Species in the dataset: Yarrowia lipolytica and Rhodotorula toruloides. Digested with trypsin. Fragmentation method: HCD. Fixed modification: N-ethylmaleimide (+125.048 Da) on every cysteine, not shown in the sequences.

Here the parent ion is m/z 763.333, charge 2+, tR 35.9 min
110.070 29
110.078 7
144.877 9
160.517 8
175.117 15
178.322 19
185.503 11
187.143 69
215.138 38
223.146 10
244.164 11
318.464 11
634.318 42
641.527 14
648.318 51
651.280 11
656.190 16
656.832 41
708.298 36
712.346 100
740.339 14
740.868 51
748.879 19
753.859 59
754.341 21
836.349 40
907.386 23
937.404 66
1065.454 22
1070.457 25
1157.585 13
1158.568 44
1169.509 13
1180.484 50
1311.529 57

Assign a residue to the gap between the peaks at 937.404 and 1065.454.
The difference is 128.050, which corresponds to glutamine (Q), residue mass 128.059.

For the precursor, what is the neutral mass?
In daltons, 1524.651, from (m/z − 1.00728) × 2.

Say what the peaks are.
mz,ion
175.117,y1
651.280,y5
708.298,y6
836.349,y7
937.404,y8
1065.454,y9
1180.484,y10
1311.529,y11
215.138,b2
187.143,a2
754.341,precursor-H2O++

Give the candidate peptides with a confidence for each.
TLMDQTQGSEMER
How sure: high, 99%

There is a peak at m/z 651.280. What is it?
You are looking at y5 at m/z 651.280, which corresponds to the last 5 residues (SEMER), charge 1+.

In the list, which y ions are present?
y1, y5, y6, y7, y8, y9, y10 and y11.